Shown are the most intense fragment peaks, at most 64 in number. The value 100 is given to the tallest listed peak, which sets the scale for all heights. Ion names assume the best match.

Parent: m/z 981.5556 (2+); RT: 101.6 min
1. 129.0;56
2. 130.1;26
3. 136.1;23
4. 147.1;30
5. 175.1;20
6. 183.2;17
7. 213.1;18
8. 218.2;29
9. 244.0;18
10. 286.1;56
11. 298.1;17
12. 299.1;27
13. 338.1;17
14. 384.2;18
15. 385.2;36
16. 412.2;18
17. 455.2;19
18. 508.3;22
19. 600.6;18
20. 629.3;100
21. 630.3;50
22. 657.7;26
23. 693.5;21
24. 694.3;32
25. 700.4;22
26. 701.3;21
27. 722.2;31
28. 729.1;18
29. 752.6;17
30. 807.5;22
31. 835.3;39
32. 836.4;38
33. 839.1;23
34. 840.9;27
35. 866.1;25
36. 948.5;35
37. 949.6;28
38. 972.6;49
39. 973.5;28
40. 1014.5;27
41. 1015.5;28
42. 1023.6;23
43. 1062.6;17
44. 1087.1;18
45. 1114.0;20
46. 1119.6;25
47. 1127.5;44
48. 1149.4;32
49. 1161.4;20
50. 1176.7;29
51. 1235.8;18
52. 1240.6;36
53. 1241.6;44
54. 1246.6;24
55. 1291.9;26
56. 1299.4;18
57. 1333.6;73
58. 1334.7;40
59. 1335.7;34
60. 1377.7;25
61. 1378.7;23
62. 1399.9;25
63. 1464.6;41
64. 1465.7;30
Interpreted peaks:
  147.1 y(1) +K
  218.2 y(2) +A
  629.3 y(6)
  700.4 y(7) +A
  1014.5 y(10) +NSL
  1127.5 y(11) +I
  1240.6 y(12) +L
  1377.7 y(13) +H
  1464.6 y(14) +S
  839.1 y(16)^2 +VL
  286.1 b(3) +DGI
  385.2 b(4) +V
  722.2 b(7) +LSH
  835.3 b(8) +L
  948.5 b(9) +I
  1062.6 b(10) +N
  1149.4 b(11) +S
  1333.6 b(13) +LA
  129.0 y(1)-H2O
  694.3 a(7)
  807.5 a(8)
  972.6 prec-H2O^2
  630.3 y(6) iso1
  1334.7 b(13) iso1
  1378.7 y(13) iso1
  1465.7 y(14) iso1
Peptide: DGIVLSHLINSLAPNSIAK - firm, 99%
Chemical formula: C87H148N24O27
Precursor error: +1.1 ppm
Share of listed intensity explained: 53%
Bonds covered: 13 of 18
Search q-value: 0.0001
Species: Xenopus laevis
Residues the ladder does not order: D1-I3, P14-I17

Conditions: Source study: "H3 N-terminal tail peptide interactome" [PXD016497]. The specimen is from Xenopus laevis. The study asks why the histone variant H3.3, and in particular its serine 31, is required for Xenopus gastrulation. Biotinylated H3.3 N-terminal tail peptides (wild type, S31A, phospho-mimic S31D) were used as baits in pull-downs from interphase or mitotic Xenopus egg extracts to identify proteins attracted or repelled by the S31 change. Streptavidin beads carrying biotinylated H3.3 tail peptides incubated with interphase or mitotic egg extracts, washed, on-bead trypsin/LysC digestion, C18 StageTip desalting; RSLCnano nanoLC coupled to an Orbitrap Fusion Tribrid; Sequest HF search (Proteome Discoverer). The sample: material: egg extract; extract: biotinylated H3.3 N-terminal tail peptide pull-down, streptavidin beads. Peptides were generated by digestion with trypsin. Precursors were fragmented using HCD. Expect fragment mass errors of up to 0.5 m/z.